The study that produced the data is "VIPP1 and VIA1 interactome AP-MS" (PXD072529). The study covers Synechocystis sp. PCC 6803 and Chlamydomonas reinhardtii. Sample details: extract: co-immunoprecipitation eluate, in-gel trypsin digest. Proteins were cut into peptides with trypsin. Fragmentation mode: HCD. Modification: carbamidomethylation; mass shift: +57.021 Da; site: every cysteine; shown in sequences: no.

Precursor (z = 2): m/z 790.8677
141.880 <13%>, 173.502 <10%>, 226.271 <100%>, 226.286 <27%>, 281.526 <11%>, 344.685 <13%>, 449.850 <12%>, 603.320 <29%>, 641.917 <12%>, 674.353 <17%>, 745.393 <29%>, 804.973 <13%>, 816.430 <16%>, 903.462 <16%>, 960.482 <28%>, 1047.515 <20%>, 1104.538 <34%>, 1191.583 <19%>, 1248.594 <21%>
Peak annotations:
- y7, 603.32
- y8, 674.35
- y9, 745.39
- y10, 816.43
- y11, 903.46
- y12, 960.48
- y13, 1047.52
- y14, 1104.54
- y16, 1248.59
ID: TSGSGSGSGSAAATAGAGAR [firm]
Elemental formula: C59H101N23O28 | Monoisotopic mass: 1579.7186 Da | Error: +1.4 ppm | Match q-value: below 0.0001 | Source protein: Kinesin motor domain-containing protein (CHLRE_13g588600v5, A0A2K3D0X3) | Protein positions: 921-940 | Observed mass: 1579.721 Da | Order taken from the database: T1-S4, G5-S6, T14-R20